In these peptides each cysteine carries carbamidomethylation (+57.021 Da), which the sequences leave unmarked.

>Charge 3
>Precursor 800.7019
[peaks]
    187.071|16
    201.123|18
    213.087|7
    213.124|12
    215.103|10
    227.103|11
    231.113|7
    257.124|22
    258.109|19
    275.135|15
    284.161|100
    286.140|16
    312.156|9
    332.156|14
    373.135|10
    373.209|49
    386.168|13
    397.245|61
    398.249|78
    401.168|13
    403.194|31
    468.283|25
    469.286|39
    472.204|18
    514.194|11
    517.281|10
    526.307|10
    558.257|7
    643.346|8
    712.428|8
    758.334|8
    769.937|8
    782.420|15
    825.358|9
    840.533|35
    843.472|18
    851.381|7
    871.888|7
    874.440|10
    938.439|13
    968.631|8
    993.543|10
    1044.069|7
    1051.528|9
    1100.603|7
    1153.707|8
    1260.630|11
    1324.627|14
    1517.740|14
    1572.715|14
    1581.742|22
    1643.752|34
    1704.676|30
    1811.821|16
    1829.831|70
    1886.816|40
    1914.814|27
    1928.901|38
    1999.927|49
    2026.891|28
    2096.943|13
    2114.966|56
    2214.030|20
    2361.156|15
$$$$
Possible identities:
1. ADVDAVWAGWGHASENPLLPEK + a calcium ion in place of two protons (+37.947 Da) (site open) (prob. 90%)
Protein: Acetyl-CoA carboxylase (ACC1, Q00955)
Organism: Saccharomyces cerevisiae
Peak identities: 373.209 is y3+; 1572.715 is y14+; 1643.752 is y15+; 1829.831 is y16+; 1928.901 is y17+; 1999.927 is y18+; 2114.966 is y19+; 2214.030 is y20+; 187.071 is b2+; 286.140 is b3+; 401.168 is b4+; 472.204 is b5+; 1704.676 is b16+; 1914.814 is b18+; 468.283 is y4-H2O+; 1811.821 is y16-H2O+; 2096.943 is y19-H2O+; 1886.816 is a18+

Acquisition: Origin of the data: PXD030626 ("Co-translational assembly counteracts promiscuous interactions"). The biological source of the sample is Saccharomyces cerevisiae. The sample: material: affinity pull-down eluate. Proteolytic enzyme: trypsin. Acquisition was done on Orbitrap Fusion Lumos. The peak lists were processed by MaxQuant, which moves fragments of known charge to their 1+ m/z.